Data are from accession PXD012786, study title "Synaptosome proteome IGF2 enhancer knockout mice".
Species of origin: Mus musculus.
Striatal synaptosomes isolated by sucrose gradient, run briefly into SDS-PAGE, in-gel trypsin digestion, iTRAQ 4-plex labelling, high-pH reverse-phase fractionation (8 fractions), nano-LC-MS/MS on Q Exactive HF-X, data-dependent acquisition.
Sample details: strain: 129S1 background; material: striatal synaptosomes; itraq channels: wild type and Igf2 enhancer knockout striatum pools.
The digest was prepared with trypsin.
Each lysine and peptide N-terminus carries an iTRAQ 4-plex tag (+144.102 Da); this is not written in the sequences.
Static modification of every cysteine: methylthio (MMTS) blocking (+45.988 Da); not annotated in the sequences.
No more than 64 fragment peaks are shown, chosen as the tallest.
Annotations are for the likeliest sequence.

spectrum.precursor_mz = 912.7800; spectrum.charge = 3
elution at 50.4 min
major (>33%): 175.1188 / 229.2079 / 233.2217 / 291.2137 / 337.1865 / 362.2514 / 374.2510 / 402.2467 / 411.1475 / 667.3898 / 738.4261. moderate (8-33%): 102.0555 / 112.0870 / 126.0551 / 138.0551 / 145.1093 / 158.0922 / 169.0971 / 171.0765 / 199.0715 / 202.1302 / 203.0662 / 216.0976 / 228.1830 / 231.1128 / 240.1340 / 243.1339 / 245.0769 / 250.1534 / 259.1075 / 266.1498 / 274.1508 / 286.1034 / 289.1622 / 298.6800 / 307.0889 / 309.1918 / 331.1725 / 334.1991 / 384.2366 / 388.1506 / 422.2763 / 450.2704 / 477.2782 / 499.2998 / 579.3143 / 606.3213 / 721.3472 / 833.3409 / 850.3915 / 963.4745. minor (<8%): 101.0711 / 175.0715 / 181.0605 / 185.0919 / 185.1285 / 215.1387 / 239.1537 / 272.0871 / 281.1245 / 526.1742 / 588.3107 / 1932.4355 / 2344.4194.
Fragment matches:
imm E: 102.0555
tag ion: 145.1093
internal PA: 169.0971
internal SS: 175.0715
internal AL: 185.1285
b1: 202.1302
internal SD: 203.0662
internal TI: 215.1387
internal TN: 216.0976
internal PAA: 240.1340
internal LE: 243.1339
internal ED: 245.0769
internal PPA: 266.1498
b2: 289.1622
y1: 291.2137
internal PPAA: 337.1865
y2: 362.2514
a3: 374.2510
b3-H2O: 384.2366
b3: 402.2467
internal PPAAL: 450.2704
y3: 477.2782
b4: 499.2998
internal PPAALE: 579.3143
y4-H2O: 588.3107
y4: 606.3213
b6: 667.3898
y5: 721.3472
b7: 738.4261
y6: 850.3915
y7: 963.4745
Top hit: GSLPPAALESSDSTNTTIEDEDAK
Assignment confidence: 0.99
Calculated monoisotopic mass: 2735.3229 Da; Explained intensity: 56%; Backbone bonds with an ion: 13 of 23; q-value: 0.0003; Protein match: calcium/calmodulin-dependent protein kinase (Camk2b, Q5SVI1); Organism: Mus musculus; Neutral mass: 2735.318 Da; Residues whose order the peaks leave open: P5-A6, L8-T17